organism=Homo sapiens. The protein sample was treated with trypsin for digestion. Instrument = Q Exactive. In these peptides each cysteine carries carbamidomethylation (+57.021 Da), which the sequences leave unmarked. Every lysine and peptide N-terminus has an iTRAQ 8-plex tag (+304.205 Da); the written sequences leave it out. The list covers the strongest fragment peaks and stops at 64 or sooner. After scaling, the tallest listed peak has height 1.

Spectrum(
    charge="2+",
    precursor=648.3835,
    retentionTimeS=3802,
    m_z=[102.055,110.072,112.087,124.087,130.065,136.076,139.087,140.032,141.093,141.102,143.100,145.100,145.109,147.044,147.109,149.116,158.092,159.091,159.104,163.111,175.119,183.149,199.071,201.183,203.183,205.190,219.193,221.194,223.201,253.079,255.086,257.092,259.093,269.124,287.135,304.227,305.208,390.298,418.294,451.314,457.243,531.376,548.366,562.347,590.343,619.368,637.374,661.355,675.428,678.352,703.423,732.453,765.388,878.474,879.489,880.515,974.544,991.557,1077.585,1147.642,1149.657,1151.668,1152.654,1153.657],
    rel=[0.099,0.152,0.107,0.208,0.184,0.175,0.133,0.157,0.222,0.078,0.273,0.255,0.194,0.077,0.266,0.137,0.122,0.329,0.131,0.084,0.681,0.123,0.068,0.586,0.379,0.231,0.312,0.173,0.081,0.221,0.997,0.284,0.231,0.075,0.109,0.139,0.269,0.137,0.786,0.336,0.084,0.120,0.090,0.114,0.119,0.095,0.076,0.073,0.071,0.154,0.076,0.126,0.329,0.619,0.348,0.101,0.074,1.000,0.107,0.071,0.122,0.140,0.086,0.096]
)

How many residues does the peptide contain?
Peptide length = 9 residues.

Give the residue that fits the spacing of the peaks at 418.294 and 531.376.
That is a gap of 113.082, so it matches leucine or isoleucine (L/I) (residue mass 113.084).

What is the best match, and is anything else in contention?
LLSGFGLER (99%)

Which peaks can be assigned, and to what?
102.06 -> imm E; 112.09 -> imm R-NH3; 158.09 -> y1-NH3; 175.12 -> y1; 287.14 -> y2-NH3; 305.21 -> tag ion; 390.30 -> a1; 418.29 -> b1; 457.24 -> y4-NH3; 531.38 -> b2; 675.43 -> b4; 678.35 -> y6; 765.39 -> y7; 878.47 -> y8

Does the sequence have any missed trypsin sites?
There are none.

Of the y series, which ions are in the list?
y1, y6, y7 and y8.

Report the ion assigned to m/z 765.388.
m/z 765.388 is due to y7, that is, the last 7 residues (SGFGLER), charge 1+.